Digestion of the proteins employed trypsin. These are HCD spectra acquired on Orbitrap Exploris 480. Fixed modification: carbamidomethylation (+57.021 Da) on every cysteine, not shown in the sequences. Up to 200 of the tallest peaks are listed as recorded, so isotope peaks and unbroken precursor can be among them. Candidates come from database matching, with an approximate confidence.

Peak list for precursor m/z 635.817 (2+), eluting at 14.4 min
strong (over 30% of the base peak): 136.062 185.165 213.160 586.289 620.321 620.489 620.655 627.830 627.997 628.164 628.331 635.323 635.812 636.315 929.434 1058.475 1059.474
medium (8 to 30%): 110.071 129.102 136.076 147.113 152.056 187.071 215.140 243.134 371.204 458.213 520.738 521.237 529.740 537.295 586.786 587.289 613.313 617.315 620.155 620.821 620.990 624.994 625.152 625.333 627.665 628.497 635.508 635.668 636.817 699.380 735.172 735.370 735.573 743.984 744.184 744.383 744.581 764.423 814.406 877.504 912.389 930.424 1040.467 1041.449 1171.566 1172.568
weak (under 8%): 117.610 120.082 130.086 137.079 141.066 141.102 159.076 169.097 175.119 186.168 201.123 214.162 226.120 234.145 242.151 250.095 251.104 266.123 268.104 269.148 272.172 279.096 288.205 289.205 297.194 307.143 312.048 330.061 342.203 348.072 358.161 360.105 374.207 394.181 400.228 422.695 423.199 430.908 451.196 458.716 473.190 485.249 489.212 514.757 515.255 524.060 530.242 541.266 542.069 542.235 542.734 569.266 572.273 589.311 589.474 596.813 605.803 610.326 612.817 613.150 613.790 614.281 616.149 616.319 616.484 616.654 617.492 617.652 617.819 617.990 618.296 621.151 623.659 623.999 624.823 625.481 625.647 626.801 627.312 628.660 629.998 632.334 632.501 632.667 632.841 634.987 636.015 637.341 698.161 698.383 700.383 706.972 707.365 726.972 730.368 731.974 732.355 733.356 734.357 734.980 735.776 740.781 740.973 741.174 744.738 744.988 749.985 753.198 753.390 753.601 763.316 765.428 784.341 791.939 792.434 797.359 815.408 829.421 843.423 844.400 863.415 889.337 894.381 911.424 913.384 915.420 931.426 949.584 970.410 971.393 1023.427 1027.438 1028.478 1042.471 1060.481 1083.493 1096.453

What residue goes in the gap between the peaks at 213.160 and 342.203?
With a residue mass of 129.043, glutamate (E) matches the gap of 129.043.

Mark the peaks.
110.071 immonium H, 129.102 y1-H2O, 130.086 y1-NH3, 147.113 y1, 185.165 a2, 186.168 a2 M+1, 213.160 b2, 214.162 b2 M+1, 234.145 y2, 342.203 b3, 358.161 LED internal, 360.105 EDD internal, 371.204 y3, 473.190 LEDD internal, 485.249 y4, 520.738 y9-H2O 2+, 521.237 y9-H2O 2+ M+1, 529.740 y9 2+, 530.242 y9 2+ M+1, 569.266 y5-NH3, 586.289 y5, 587.289 y5 M+1, 699.380 y6, 700.383 y6 M+1, 814.406 y7, 815.408 y7 M+1, 911.424 y8-H2O, 929.434 y8, 1040.467 y9-H2O, 1041.449 y9-NH3, 1058.475 y9, 1059.474 y9 M+1, 1060.481 y9 M+2, 1171.566 y10, 1172.568 y10 M+1

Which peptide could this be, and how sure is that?
VLEDDITNHSK
Confidence in the match: confident

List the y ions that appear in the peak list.
y1, y2, y3, y4, y5, y6, y7, y8, y9 and y10.

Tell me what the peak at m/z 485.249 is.
The peak at m/z 485.249 is y4: the last 4 residues (NHSK), charge 1+.

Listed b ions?
b2 and b3.